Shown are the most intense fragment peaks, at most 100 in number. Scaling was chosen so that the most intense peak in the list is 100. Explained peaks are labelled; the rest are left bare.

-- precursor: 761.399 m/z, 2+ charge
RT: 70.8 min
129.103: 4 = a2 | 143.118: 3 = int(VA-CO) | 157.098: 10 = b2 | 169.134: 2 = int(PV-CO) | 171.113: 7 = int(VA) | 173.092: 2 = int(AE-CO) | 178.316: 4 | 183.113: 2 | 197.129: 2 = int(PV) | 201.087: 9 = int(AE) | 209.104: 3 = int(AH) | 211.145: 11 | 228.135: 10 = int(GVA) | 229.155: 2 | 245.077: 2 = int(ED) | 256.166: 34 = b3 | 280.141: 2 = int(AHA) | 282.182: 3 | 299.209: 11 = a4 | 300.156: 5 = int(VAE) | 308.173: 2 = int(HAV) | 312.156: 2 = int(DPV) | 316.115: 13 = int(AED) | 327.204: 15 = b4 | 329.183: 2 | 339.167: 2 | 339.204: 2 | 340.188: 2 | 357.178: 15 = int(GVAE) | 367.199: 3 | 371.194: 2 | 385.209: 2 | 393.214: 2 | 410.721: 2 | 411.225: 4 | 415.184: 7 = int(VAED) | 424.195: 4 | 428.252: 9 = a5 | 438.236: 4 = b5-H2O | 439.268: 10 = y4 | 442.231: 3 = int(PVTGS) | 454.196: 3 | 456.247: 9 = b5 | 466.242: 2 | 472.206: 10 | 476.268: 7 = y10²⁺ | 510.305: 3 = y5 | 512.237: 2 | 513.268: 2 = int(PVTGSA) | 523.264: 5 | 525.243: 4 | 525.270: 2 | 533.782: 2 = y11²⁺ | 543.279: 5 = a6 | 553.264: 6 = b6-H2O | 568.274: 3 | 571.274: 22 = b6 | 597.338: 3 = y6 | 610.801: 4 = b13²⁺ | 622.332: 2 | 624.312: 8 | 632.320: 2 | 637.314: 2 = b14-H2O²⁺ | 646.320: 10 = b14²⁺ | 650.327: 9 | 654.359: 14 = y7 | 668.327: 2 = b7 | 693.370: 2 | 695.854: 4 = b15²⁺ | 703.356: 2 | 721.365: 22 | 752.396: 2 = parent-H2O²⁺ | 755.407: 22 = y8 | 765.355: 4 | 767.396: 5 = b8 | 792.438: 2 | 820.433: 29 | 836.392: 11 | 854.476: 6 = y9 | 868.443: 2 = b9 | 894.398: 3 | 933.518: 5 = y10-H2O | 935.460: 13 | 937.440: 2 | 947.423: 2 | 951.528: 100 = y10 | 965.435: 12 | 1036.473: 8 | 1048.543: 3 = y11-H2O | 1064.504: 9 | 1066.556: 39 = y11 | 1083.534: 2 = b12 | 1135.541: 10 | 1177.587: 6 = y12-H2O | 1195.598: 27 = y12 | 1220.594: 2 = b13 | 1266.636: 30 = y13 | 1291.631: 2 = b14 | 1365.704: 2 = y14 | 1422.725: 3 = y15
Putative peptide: VGVAEDPVTGSAHAVL
ID confidence: 99%
Mods: none; Theoretical neutral mass: 1520.7835 Da; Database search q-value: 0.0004; Order not fixed by the main ion series: none

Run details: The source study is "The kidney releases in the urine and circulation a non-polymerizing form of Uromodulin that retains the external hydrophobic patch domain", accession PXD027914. Organism(s): Homo sapiens. Conditions of this sample: method: Orbitrap Fusion Lumos, chymotrypsin digest, EThcD. The proteins had been digested by chymotrypsin. Fragmentation used: HCD.